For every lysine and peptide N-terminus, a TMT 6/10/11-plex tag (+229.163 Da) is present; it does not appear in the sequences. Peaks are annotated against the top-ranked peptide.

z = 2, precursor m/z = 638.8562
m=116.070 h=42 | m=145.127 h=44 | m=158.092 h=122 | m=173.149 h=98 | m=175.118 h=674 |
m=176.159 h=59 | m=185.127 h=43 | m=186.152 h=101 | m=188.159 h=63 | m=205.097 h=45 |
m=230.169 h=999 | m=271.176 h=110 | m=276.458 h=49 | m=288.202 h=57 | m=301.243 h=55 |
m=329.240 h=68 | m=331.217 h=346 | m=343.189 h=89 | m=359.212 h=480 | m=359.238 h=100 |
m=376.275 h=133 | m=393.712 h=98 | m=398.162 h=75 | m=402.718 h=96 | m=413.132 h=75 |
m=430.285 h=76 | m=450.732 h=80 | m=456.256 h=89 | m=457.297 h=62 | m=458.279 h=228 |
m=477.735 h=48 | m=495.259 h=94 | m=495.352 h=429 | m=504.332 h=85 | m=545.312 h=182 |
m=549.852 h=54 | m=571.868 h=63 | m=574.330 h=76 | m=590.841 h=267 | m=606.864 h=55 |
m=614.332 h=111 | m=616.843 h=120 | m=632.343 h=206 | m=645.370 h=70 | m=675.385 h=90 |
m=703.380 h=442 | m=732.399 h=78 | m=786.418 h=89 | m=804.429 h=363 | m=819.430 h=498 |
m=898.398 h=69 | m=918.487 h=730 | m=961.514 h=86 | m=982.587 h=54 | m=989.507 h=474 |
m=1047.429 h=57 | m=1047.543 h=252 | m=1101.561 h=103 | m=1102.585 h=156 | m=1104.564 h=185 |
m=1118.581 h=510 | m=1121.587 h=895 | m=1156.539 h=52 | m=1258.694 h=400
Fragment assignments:
175.118 → y1 +R
288.202 → y2 +L
359.238 → y3 +A
574.330 → y5 +TN
645.370 → y6 +A
732.399 → y7 +S
819.430 → y8 +S
359.212 → b1 +E
458.279 → b2 +V
545.312 → b3 +S
632.343 → b4 +S
703.380 → b5 +A
804.429 → b6 +T
989.507 → b8 +NA
1102.585 → b9 +L
158.092 → y1-NH3
271.176 → y2-NH3
456.256 → y4-NH3
614.332 → b4-H2O
786.418 → b6-H2O
331.217 → a1
430.285 → a2
675.385 → a5
961.514 → a8
185.127 → int. AL
230.169 → whole tag
Assignment: EVSSATNALR (confidence 0.99)
Modifications: only the fixed ones
Elemental formula: C50[13C]4H94N15[15N]O19
Monoisotopic mass: 1275.6986 Da
Bonds covered: 9 of 9
Protein: U1 small nuclear ribonucleoprotein A (LOC608314, A0A8C0M497)
Residues whose order the peaks leave open: none

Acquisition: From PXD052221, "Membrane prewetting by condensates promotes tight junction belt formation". The sample was taken from Canis lupus familiaris. Protease for the digest: trypsin. The mass spectrometer was Orbitrap Fusion Lumos.